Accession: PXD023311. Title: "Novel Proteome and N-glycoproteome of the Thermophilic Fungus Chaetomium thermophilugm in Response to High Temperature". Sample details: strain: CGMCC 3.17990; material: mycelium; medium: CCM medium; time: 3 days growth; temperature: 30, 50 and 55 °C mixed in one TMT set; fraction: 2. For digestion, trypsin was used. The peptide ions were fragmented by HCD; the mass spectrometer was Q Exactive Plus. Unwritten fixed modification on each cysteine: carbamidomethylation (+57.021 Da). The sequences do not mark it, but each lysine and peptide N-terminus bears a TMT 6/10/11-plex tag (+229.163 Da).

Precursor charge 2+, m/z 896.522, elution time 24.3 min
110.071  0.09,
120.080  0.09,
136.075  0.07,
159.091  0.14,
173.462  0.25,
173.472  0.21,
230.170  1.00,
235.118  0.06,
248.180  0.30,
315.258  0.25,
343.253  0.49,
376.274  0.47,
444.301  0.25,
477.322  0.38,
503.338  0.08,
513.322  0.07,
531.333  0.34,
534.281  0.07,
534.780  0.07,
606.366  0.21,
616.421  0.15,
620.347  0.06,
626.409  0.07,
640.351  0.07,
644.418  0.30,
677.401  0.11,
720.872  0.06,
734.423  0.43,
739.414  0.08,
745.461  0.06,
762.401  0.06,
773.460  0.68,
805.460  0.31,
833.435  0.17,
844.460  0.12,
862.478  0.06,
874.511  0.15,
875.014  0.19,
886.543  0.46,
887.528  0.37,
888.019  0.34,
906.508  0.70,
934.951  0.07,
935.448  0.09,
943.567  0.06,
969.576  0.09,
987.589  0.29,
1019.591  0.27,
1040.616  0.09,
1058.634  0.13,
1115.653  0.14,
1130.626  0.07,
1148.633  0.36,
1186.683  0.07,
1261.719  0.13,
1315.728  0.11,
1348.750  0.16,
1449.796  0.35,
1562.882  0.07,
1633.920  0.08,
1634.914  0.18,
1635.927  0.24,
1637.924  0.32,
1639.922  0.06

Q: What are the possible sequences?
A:
1. ITSIEITAGAETK 99%

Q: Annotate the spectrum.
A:
- tag ion, 230.170
- a1, 315.258
- b1, 343.253
- y1, 376.274
- b2, 444.301
- y2, 477.322
- a3, 503.338
- b3-H2O, 513.322
- b3, 531.333
- y3, 606.366
- a4, 616.421
- b4-H2O, 626.409
- b4, 644.418
- y4, 677.401
- y5, 734.423
- a5, 745.461
- b5, 773.460
- y6, 805.460
- b6, 886.543
- parent-H2O^2, 887.528
- parent-NH3^2, 888.019
- y7, 906.508
- b7-H2O, 969.576
- b7, 987.589
- y8, 1019.591
- b8-H2O, 1040.616
- b8, 1058.634
- b9, 1115.653
- y9-H2O, 1130.626
- y9, 1148.633
- b10, 1186.683
- y10, 1261.719
- b11, 1315.728
- y11, 1348.750
- y12, 1449.796

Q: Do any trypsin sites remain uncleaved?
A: Zero.

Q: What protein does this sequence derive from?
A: RNA recognition motif-containing protein (CTHT_0044440, G0S940, Chaetomium thermophilum), residues 29 to 41.

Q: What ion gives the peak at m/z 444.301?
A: The signal at m/z 444.301 is annotated b2: the first 2 residues (IT), charge 1+.

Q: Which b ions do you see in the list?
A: b1, b2, b3, b4, b5, b6, b7, b8, b9, b10 and b11.